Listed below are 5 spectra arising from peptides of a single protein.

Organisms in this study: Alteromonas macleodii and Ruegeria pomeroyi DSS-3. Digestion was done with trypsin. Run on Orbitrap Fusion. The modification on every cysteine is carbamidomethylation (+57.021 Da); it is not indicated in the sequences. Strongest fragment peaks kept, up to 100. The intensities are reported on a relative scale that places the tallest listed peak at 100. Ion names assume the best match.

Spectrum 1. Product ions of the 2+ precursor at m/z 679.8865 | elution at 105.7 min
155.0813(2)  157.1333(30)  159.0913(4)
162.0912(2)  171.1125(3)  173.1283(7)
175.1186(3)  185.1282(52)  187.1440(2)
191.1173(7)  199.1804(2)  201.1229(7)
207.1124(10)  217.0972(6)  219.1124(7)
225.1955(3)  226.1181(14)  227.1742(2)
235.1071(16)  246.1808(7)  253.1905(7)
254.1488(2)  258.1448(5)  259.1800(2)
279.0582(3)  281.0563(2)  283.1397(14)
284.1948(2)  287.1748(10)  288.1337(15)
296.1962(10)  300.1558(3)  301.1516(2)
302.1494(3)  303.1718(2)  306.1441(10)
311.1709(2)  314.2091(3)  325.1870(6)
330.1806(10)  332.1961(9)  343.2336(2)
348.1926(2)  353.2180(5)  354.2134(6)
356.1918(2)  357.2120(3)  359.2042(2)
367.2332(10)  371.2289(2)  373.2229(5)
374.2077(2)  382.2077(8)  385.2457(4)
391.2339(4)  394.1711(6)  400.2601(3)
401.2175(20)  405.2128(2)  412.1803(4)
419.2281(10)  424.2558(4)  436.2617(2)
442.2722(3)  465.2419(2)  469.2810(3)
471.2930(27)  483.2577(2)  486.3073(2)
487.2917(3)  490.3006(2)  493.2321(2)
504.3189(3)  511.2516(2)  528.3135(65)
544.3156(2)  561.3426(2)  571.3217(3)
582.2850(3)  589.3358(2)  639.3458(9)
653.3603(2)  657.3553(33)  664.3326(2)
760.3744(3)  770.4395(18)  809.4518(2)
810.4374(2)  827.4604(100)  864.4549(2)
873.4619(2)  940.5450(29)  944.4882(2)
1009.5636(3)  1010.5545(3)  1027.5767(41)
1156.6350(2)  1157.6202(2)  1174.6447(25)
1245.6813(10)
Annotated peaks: y2+ +VK 246.18, y4+ +PQ 471.29, y5+ +G 528.31, y6+ +E 657.36, y7+ +L 770.44, y8+ +G 827.46, y9+ +L 940.55, y10+ +S 1027.58, y11+ +F 1174.64, y12+ +A 1245.68, b2+ +IA 185.13, b3+ +F 332.20, b4+ +S 419.23, b6+ +LG 589.34, y3-NH3+ 357.21, y6-H2O+ 639.35, y8-H2O+ 809.45, y8-NH3+ 810.44, y10-H2O+ 1009.56, y10-NH3+ 1010.55, y11-H2O+ 1156.64, y11-NH3+ 1157.62, b4-H2O+ 401.22, b6-H2O+ 571.32, a2+ 157.13, a4+ 391.23, a6+ 561.34, int(GP) 155.08, int(LG) 171.11, int(SL-CO) 173.13, int(AF-CO) 191.12, int(SL) 201.12, int(FS-CO) 207.11, int(FS-H2O) 217.10, int(AF) 219.11, int(PQ) 226.12, int(FS) 235.11, int(SLG) 258.14, int(GPQ) 283.14, int(LGL) 284.19, int(AFS-H2O) 288.13, int(GLE) 300.16, int(AFS) 306.14, int(PQV) 325.19, int(FSL-H2O) 330.18, int(FSL) 348.19, int(SLGL) 371.23, int(GPQV) 382.21, int(FSLG) 405.21, int(EGPQ) 412.18
Putative IDs:
1. IAFSLGLEGPQVK, 99%

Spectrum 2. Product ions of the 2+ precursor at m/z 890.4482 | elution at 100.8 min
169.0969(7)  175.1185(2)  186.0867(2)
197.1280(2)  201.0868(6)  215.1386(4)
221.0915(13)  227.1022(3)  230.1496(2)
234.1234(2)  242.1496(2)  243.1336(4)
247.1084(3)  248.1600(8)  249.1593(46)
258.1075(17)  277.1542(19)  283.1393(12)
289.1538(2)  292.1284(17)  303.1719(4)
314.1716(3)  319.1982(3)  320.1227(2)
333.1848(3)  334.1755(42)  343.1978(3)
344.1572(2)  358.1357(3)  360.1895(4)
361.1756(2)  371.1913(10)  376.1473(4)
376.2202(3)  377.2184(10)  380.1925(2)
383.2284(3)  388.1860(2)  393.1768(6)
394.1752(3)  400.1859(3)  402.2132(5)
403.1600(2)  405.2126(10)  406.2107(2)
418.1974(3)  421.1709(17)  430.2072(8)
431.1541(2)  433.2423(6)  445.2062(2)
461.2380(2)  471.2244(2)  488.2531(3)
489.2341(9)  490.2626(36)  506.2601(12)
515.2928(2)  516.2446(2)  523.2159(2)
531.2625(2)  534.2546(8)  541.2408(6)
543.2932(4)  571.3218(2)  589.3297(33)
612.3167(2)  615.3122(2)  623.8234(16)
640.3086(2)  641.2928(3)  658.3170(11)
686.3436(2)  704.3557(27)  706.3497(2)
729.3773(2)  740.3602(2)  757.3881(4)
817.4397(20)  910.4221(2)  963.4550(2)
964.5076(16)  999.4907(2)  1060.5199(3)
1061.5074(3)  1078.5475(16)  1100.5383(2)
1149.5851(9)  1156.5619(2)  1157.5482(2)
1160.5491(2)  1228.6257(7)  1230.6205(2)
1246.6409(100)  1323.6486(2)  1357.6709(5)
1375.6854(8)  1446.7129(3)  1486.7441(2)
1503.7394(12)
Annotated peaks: y2+ +TK 248.16, y3+ +A 319.20, y4+ +G 376.22, y5+ +G 433.24, y6+ +G 490.26, y7+ +V 589.33, y8+ +D 704.36, y9+ +L 817.44, y10+ +F 964.51, y11+ +N 1078.55, y12+ +A 1149.59, y13+ +P 1246.64, y13++ 623.82, y14+ +E 1375.69, y15+ +A 1446.71, y16+ +G 1503.74, b2+ +LY 277.15, b3+ +G 334.18, b4+ +A 405.21, b5+ +E 534.25, b9+ 963.46, y2-H2O+ 230.15, y7-H2O+ 571.32, y8-H2O+ 686.34, y11-NH3++ 531.26, y13-H2O+ 1228.63, y13-NH3++ 615.31, y14-H2O+ 1357.67, b5-H2O+ 516.24, a2+ 249.16, a4+ 377.22, a5+ 506.26, int(PA) 169.10, int(AN) 186.09, int(AE) 201.09, int(YG) 221.09, int(EP) 227.10, int(GAE) 258.11, int(PAN) 283.14, int(YGA) 292.13, int(YGAE) 421.17, int(PANF) 430.21, int(PANFL) 543.29, int(PANFLD) 658.32
Putative IDs:
1. LYGAEPANFLDVGGGATK, 99%

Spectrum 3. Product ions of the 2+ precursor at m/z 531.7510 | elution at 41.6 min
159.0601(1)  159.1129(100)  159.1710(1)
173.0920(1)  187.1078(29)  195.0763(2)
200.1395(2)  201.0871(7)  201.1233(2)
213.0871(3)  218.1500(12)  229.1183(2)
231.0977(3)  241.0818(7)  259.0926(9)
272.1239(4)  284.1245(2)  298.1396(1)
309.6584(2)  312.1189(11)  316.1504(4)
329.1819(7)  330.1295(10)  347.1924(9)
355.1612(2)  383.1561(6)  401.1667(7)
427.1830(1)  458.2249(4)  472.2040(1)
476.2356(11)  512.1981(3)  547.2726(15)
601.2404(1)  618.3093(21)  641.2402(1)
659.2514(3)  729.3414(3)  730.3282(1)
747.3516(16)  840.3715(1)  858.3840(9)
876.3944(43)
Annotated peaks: y2+ +AK 218.15, y3+ +E 347.19, y4+ +E 476.24, y5+ +A 547.27, y6+ +A 618.31, y6++ 309.66, y7+ +E 747.35, y8+ +E 876.39, b2+ +SV 187.11, b3+ +E 316.15, y2-H2O+ 200.14, y2-NH3+ 201.12, y3-H2O+ 329.18, y4-H2O+ 458.22, y7-H2O+ 729.34, y7-NH3+ 730.33, y8-H2O+ 858.38, b3-H2O+ 298.14, b4-H2O+ 427.18, a2+ 159.11, int(EA-CO) 173.09, int(EA) 201.09, int(VE) 229.12, int(EE-CO) 231.10, int(EE-H2O) 241.08, int(EE) 259.09, int(EAA) 272.12, int(EEA-H2O) 312.12, int(EEA) 330.13, int(EEAA) 401.17
Putative IDs:
1. SVEEAAEEAK, 99%

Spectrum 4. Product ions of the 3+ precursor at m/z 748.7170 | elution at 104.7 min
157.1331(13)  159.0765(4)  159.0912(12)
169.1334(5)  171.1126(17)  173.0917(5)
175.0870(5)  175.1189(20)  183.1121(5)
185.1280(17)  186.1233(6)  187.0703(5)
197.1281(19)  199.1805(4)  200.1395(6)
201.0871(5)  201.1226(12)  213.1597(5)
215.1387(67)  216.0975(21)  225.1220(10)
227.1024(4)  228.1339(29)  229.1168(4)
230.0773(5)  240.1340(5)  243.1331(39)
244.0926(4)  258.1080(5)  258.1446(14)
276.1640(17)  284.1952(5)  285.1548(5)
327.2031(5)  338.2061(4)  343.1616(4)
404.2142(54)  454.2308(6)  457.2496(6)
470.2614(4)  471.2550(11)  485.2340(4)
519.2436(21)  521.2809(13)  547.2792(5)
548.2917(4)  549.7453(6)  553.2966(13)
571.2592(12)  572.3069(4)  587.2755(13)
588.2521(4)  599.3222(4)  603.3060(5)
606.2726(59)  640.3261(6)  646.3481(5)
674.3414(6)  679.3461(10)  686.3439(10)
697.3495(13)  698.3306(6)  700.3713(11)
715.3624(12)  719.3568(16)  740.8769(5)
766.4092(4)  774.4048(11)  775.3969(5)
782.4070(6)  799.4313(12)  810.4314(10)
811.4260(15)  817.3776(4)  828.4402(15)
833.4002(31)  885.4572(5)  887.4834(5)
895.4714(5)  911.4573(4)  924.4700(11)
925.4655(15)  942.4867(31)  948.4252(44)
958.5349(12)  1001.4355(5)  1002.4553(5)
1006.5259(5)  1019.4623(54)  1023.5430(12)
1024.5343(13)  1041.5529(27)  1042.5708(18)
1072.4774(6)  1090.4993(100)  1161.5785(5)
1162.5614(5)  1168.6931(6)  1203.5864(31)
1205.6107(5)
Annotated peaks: y4+ 404.21, y5+ +D 519.24, y6+ +S 606.27, y7+ +L 719.36, y8+ +N 833.40, y9+ +D 948.43, y10+ +A 1019.46, y11+ +A 1090.50, y12+ +I 1203.59, b2+ +EI 243.13, b4+ +IN 470.26, b7+ +TSG 715.36, b8+ +L 828.44, b9+ +N 942.49, b10+ +V 1041.55, y2-H2O+ 258.14, b2-H2O+ 225.12, b3-H2O+ 338.21, b5-H2O+ 553.30, b6-H2O+ 640.33, b7-H2O+ 697.35, b7-NH3+ 698.33, b8-H2O+ 810.43, b8-NH3+ 811.43, b9-H2O+ 924.47, b9-NH3+ 925.47, b10-H2O+ 1023.54, b10-NH3+ 1024.53, a2+ 215.14, int(IA-CO) 157.13, int(AD-CO) 159.08, int(GL) 171.11, int(AE-CO) 173.09, int(LS-H2O) 183.11, int(IA) 185.13, int(AD) 187.07, int(IN-CO) 200.14, int(AE) 201.09, int(LS) 201.12, int(VI) 213.16, int(NT) 216.10, int(IN) 228.13, int(DN) 230.08, int(DGA) 244.09, int(AAD) 258.11, int(VIA) 284.20, int(GLN) 285.15, int(LNV) 327.20, int(DNL) 343.16
Putative IDs:
1. EIINTSGLNVIAADNLSDGAEK, 99%

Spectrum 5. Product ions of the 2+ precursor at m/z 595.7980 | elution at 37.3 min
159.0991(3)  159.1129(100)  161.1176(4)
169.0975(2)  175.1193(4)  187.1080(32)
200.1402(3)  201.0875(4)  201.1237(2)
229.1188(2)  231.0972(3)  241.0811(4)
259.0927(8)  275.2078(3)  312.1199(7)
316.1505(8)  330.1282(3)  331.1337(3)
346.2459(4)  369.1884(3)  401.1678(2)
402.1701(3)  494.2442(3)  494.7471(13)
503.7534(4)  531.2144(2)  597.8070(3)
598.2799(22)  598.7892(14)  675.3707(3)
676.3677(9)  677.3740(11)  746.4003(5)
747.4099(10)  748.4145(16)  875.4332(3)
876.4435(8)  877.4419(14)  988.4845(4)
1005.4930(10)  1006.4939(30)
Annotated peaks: y2+ +KK 275.21, y3+ +A 346.25, y6+ +AEE 675.37, y7+ +A 746.40, y8+ +E 875.43, b2+ +SV 187.11, b3+ +E 316.15, b2-H2O+ 169.10, a2+ 159.11, int(AK) 200.14, int(EA) 201.09, int(VE-CO) 201.12, int(VE) 229.12, int(EE-CO) 231.10, int(EE-H2O) 241.08, int(EE) 259.09, int(EEA-H2O) 312.12, int(EEA) 330.13, int(EEAA) 401.17
Putative IDs:
1. SVEEAAEEAKK, 99%

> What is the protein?
Succinate--CoA ligase [ADP-forming] subunit beta (sucC, Q5LXC4, Ruegeria pomeroyi).

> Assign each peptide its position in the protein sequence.
SVEEAAEEAK (75-84), SVEEAAEEAKK (75-85), IAFSLGLEGPQVK (173-185), LYGAEPANFLDVGGGATK (288-305), EIINTSGLNVIAADNLSDGAEK (369-390).

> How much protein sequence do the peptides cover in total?
They cover 16% of the protein, 64 of its 397 residues.